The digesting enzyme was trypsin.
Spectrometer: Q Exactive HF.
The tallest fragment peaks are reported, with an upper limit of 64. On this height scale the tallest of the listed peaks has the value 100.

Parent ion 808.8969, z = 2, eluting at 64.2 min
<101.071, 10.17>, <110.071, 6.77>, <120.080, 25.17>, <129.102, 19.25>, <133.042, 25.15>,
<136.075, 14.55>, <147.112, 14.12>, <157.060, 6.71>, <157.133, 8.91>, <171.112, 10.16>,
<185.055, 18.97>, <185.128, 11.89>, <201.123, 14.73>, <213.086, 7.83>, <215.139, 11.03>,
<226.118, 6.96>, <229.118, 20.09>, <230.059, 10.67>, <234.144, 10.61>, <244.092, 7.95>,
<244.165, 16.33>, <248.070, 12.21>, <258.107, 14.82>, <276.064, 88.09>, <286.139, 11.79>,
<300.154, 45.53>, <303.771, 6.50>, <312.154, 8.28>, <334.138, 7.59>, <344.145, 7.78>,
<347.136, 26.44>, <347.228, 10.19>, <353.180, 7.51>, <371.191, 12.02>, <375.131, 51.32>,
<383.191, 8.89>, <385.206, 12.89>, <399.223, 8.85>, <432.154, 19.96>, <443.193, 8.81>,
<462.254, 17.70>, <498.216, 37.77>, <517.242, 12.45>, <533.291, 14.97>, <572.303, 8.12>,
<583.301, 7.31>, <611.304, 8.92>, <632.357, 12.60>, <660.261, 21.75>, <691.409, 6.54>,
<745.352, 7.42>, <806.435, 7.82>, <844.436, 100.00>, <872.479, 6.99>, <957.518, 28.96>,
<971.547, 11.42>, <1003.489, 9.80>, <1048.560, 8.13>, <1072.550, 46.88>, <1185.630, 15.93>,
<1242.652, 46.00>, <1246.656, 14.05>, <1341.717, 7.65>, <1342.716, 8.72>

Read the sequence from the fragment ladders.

The precursor ion (m/z 808.8969, charge 2+) has a neutral mass of 1615.779 Da.

y fragments, read from the C-terminus, starting with one water and one proton (19.018):
y1 147.112: +128.094 = K
y2 234.144: +87.032 = S
y3 347.228: +113.084 = L/I
y4 462.254: +115.026 = D
y5 533.291: +71.037 = A
y6 632.357: +99.066 = V
y8 844.436: +212.079 = possibly D + P
y9 957.518: +113.082 = L/I
y10 1072.550: +115.032 = D
y11 1185.630: +113.080 = L/I
y12 1242.652: +57.022 = G
y13 1341.717: +99.065 = V
Spacing between the final y ion and MH+: 275.07 = possibly C(+57.02) + D

b ions: N-terminus first, starting mass one proton (1.007):
b2 276.064: +275.057 = possibly C(+57.02) + D
b3 375.131: +99.067 = V
b4 432.154: +57.023 = G
b6 660.261: +228.107 = possibly D + L/I, or E + V, or M + P

These steps get as far as {275.057}VGLDL{212.079}VADLSK, leaving the gaps open. Each L may be isoleucine.

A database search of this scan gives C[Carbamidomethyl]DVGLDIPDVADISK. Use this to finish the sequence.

275.057 Da is C[Carbamidomethyl]D, whose residues add up to 275.058.
212.079 Da is PD, whose residues add up to 212.080.
Its calculated mass is 1615.776 Da, and the precursor gives 1615.779.

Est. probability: 0.99
Peak annotations:
844.436,y8+
276.064,b2+
375.131,b3+
1072.550,y10+
1242.652,y12+
300.154,internal ADI
498.216,internal PDVAD
957.518,y9+
347.136,a3+
133.042,a1+
660.261,b6+
229.118,internal LD
432.154,b4+
129.102,y1-H2O+
462.254,y4+
1185.630,y11+
533.291,y5+
201.123,internal IS
147.112,y1+
385.206,internal DVGL
632.357,y6+
248.070,a2+
286.139,internal GLD
234.144,y2+
347.228,y3+
171.112,internal GL
611.304,internal PDVADI
383.191,internal PDVA
399.223,internal GLDI
1342.716,y13+ isotope
312.154,internal PDV
213.086,internal PD
1341.717,y13+